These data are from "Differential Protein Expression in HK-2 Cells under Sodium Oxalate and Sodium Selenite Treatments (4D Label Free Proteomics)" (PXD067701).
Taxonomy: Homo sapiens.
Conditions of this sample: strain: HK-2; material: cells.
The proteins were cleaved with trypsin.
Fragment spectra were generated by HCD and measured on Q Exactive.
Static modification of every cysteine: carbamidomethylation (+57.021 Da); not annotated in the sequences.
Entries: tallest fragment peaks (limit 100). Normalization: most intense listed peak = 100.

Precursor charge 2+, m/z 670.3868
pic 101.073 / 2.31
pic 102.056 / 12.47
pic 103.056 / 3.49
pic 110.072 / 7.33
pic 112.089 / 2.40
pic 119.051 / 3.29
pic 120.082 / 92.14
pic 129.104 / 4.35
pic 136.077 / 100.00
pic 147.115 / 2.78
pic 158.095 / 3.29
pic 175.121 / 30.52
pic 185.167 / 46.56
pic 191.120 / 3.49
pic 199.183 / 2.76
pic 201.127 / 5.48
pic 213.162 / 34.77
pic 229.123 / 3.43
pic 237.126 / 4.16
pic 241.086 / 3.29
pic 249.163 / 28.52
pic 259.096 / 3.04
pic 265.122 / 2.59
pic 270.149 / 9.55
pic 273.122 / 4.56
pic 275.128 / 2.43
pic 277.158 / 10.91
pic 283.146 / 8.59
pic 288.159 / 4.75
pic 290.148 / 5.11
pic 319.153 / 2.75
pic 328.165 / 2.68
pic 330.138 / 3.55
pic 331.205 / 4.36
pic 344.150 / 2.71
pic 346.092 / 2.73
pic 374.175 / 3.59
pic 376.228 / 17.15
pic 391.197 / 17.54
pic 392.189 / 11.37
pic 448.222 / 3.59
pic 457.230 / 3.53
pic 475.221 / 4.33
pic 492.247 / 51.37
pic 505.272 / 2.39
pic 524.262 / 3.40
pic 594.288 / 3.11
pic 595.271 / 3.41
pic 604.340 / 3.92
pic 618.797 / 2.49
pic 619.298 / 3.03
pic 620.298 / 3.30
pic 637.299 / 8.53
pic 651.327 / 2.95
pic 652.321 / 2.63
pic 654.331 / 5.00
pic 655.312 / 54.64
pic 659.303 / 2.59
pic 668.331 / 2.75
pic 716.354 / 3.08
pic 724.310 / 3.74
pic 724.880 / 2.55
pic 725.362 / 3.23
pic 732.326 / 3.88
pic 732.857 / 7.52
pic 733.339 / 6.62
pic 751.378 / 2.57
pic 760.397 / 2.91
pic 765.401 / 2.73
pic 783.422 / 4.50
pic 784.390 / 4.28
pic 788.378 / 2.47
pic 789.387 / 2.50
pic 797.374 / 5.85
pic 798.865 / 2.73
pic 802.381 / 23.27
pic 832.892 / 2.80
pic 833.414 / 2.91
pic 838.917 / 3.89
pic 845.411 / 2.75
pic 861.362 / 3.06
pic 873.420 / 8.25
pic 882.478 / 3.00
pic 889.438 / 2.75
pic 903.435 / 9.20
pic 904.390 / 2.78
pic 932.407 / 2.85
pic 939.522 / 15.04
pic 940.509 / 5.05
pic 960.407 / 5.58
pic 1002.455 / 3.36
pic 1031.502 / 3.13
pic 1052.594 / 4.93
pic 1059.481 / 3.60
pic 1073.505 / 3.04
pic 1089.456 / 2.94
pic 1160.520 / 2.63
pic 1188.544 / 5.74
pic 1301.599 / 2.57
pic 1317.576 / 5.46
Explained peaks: nothing assigned
Best match: unknown